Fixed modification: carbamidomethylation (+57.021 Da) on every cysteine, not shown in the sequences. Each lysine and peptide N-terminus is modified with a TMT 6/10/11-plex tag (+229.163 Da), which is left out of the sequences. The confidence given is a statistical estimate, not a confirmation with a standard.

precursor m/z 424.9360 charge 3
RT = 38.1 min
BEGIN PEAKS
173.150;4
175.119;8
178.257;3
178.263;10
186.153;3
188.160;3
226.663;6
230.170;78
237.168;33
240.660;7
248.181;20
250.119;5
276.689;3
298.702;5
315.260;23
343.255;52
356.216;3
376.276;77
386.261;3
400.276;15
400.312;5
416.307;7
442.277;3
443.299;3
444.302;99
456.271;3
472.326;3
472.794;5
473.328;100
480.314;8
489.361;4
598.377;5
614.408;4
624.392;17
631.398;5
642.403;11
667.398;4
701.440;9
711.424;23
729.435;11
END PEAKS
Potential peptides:
1) ITPTSAPK | 99%
Modifications: only the fixed ones | Molecular formula: C52[13C]8H103N11[15N]2O16 | Calculated mass: 1271.7855 Da | Bond coverage: 6 of 7 | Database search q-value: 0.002 | Observed mass: 1271.786 Da | Order taken from the database: P3-T4
Peak assignments: [(230.170, "tag ion"), (237.168, "y2++"), (315.260, "a1"), (343.255, "b1"), (376.276, "y1"), (416.307, "a2"), (444.302, "b2"), (473.328, "y2"), (614.408, "a4"), (624.392, "b4-H2O"), (631.398, "y4"), (642.403, "b4"), (701.440, "a5"), (711.424, "b5-H2O"), (729.435, "b5")]

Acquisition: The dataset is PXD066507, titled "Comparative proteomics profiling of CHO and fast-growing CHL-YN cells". Sample: Cricetulus griseus. The enzyme used for digestion was trypsin. Mass spectrometer: Orbitrap Fusion Lumos. Fragmentation method: HCD.